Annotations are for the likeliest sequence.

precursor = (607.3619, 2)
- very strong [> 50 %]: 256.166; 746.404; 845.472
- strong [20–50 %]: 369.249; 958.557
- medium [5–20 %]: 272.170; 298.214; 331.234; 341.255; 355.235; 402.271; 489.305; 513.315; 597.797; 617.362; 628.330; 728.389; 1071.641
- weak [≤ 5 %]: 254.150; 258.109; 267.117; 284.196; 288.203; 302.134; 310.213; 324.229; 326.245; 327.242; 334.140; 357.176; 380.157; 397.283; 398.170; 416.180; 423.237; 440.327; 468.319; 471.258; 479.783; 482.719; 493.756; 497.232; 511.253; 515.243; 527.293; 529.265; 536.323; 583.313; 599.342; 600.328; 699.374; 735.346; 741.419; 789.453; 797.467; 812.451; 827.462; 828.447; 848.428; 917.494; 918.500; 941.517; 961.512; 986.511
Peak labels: y8 at 845.472, b3 at 256.166, y7 at 746.404, y9 at 958.557, b4 at 369.249, y6 at 617.362, a4 at 341.255, y5 at 489.305, y10 at 1071.641, y3 at 331.234, y7-18 at 728.389, y4 at 402.271, internal-ALL at 298.214, b5 at 468.319, internal-EQSA at 416.180, a5 at 440.327, y9^2 at 479.783, y8^2 at 423.237, internal-ALLV at 397.283, y8-17 at 828.447, b8 at 812.451, internal-EQ at 258.109, y8-18 at 827.462, y10^2 at 536.323, internal-LLV at 326.245, internal-VEQ at 357.176
Plausible peptides:
* AALLVEQSAIAK [99%]
Mods: none
Chemical formula: C54H96N14O17
Calculated monoisotopic mass: 1212.7078 Da
Precursor mass error: +1.2 ppm
Explained intensity: 78%
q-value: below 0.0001
Source protein: Dipeptidyl-peptidase (MXAN_2498, Q1D9F6)
Protein's organism: Myxococcus xanthus
Precursor neutral mass: 1212.709 Da
Stretches of unproven order: I10-K12

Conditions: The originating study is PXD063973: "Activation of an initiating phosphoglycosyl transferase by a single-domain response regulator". Source organism: Myxococcus xanthus DK 1622. Enzymatic digestion was performed using trypsin. MS instrument: Orbitrap Exploris 480 | fragmentation: HCD.